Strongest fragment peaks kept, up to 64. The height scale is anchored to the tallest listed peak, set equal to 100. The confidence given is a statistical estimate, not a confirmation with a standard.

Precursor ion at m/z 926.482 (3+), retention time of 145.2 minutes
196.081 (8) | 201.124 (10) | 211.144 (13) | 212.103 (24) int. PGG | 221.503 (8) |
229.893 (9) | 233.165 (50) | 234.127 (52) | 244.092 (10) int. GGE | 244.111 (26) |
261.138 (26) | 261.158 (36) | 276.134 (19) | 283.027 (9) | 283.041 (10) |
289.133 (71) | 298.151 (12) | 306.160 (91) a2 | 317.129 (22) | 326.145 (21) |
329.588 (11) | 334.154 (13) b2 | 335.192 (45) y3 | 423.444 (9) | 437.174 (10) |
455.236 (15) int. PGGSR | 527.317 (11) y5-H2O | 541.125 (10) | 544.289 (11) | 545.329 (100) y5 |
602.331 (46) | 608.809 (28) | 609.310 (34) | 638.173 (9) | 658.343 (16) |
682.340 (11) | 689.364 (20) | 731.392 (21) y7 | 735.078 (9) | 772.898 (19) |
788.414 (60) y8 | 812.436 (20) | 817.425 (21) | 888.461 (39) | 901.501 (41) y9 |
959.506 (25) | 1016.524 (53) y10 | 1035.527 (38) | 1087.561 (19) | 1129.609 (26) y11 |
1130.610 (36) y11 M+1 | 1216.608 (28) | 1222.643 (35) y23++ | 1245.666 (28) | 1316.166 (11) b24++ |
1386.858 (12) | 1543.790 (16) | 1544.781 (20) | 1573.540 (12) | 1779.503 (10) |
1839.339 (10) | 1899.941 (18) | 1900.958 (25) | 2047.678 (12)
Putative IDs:
- WFPGGSRPFIFQEVIDLGGEPITSK	probable
Modified residues: none
Chemical formula: C131H193N31O36
Measured neutral mass: 2776.424 Da
Order not shown by the fragments: W1-F2, P3-V14, G19-E20, P21-I22, T23-S24

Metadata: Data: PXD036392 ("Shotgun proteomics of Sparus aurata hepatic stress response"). The sample was prepared from Sparus aurata. Conditions of this sample: material: liver; trial: hypoxia; time: 48 h. The proteins were cleaved with trypsin. The experiment used Q Exactive as its mass spectrometer.